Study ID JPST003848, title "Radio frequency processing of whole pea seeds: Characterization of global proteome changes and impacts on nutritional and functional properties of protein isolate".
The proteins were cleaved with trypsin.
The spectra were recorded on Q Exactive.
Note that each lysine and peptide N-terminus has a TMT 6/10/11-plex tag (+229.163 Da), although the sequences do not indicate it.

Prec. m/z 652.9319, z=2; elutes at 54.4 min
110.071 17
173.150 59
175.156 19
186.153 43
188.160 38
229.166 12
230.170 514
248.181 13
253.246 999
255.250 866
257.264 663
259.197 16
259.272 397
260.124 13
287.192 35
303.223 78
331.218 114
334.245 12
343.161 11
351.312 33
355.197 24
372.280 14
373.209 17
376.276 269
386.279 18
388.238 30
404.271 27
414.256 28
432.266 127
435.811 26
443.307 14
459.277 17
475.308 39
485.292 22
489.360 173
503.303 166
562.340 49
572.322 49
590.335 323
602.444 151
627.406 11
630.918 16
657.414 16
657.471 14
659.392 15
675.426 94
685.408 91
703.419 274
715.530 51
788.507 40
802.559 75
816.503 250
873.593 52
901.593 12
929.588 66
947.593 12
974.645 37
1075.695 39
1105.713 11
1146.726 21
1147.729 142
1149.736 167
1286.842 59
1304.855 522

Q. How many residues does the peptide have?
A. A total of 8 residues.

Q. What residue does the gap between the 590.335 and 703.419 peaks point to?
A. They sit 113.084 apart, and that matches leucine or isoleucine (L/I) (residue mass 113.084).

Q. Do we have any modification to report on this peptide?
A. No reportable modification.

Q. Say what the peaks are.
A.
- 376.276: y1 +K
- 489.360: y2 +L
- 602.444: y3 +L
- 715.530: y4 +L
- 802.559: y5 +S
- 873.593: y6 +A
- 974.645: y7 +T
- 331.218: b1 +T
- 432.266: b2 +T
- 503.303: b3 +A
- 590.335: b4 +S
- 703.419: b5 +L
- 816.503: b6 +L
- 929.588: b7 +L
- 414.256: b2-H2O
- 485.292: b3-H2O
- 572.322: b4-H2O
- 685.408: b5-H2O
- 303.223: a1
- 404.271: a2
- 475.308: a3
- 562.340: a4
- 675.426: a5
- 788.507: a6
- 901.593: a7
- 1304.855: precursor
- 260.124: TAS internal
- 373.209: TASL internal
- 230.170: intact tag

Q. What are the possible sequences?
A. TTASLLLK
Confidence in the match: 99%

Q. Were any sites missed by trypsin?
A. No missed sites.

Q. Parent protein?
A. DUF3700 domain-containing protein (KIW84_014940, A0A9D5BPE0, Pisum sativum), residues 28 to 35.

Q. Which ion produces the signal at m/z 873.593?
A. At m/z 873.593: y6, corresponding to the last 6 residues (ASLLLK), charge 1+.